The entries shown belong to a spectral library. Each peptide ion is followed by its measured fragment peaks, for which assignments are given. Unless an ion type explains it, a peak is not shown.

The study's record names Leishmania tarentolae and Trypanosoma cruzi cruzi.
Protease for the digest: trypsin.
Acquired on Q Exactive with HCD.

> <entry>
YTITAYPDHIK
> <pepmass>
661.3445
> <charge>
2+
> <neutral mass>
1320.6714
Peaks
(110.071;389) <immonium H>
(129.103;258) <y1-H2O>
(130.086;113) <y1-NH3>
(136.076;999) <immonium Y>
(147.113;146) <y1>
(187.144;332) <int TI-CO>
(197.129;121) <int TI-H2O>
(215.139;338) <int TI>
(237.123;878) <a2>
(247.108;598) <b2-H2O>
(251.150;92) <int HI>
(265.118;623) <b2>
(350.145;191) <int PDH>
(360.193;296) <b3-H2O>
(397.255;402) <y3>
(463.232;118) <int PDHI>
(532.276;102) <b5-H2O>
(591.321;97) <y5-H2O>
(609.336;935) <y5>
(652.344;108) <precursor-H2O^2>
(772.399;477) <y6>
(843.439;565) <y7>
(944.485;996) <y8>
(1057.572;341) <y9>
$$$$
Confidence: confident